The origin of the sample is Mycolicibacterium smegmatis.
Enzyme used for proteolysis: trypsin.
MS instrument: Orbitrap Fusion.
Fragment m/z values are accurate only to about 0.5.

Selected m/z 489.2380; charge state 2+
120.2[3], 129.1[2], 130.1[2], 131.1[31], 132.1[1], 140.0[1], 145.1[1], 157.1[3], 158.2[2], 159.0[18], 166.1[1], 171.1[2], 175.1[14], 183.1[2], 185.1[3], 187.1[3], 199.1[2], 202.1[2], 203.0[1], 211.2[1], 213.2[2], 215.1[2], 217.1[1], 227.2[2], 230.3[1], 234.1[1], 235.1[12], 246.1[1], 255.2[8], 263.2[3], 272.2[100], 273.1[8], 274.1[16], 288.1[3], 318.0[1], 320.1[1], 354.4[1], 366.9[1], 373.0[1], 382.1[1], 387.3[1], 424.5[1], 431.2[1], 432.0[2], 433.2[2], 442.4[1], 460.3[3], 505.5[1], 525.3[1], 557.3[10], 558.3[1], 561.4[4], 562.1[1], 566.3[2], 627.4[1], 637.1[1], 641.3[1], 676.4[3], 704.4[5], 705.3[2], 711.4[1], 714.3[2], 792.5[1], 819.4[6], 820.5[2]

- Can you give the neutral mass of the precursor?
  Taking the proton mass 1.00728 off the m/z and then multiplying by 2 gives 976.461 Da.

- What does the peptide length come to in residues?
  9 residues.

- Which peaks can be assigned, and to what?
  175.1 -> y1 +R, 272.2 -> y2 +P, 557.3 -> y5 +GLD, 704.4 -> y6 +F, 819.4 -> y7 +D, 159.0 -> b2 +SA, 274.1 -> b3 +D, 157.1 -> y1-H2O, 255.2 -> y2-NH3, 460.3 -> b5-H2O, 131.1 -> a2, 558.3 -> y5 isotope, 705.3 -> y6 isotope, 820.5 -> y7 isotope

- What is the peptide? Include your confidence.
    SADFGLDPR [near certain, 99%]